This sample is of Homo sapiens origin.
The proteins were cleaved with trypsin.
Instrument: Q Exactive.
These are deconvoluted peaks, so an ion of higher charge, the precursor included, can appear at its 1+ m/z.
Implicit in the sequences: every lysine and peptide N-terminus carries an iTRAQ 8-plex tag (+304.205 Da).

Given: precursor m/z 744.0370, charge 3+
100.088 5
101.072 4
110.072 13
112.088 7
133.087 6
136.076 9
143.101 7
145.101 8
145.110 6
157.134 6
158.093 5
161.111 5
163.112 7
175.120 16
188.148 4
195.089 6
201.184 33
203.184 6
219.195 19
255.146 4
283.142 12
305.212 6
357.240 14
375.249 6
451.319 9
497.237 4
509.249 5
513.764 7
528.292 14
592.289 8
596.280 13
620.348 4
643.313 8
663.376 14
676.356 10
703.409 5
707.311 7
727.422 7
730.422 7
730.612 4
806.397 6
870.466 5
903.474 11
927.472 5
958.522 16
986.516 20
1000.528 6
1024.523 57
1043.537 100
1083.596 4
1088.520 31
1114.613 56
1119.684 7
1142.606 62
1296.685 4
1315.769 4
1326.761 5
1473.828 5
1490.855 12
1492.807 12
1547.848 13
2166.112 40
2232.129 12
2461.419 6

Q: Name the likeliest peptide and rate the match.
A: SRDWHGVPGQVDAAM[Oxidation]AGR
How sure: firm

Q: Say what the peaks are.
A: imm. Q 101.072, imm. H 110.072, imm. R-NH3 112.088, y1-NH3 158.093, y1 175.120, internal-PGQ 283.142, whole tag 305.212, internal-PGQVD 497.237, b6-NH3(2+) 513.764, y6-CH4SO 528.292, y6 592.289, y7-CH4SO 643.313, b3 663.376, y7 707.311, y10-CH4SO 927.472, a5 958.522, b5 986.516, y11-CH4SO 1024.523, b6 1043.537, y11 1088.520, a7 1114.613, b7 1142.606, b9 1296.685

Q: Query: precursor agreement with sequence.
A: The theoretical value, m/z 744.0411, yields a relative error of -5.6 ppm.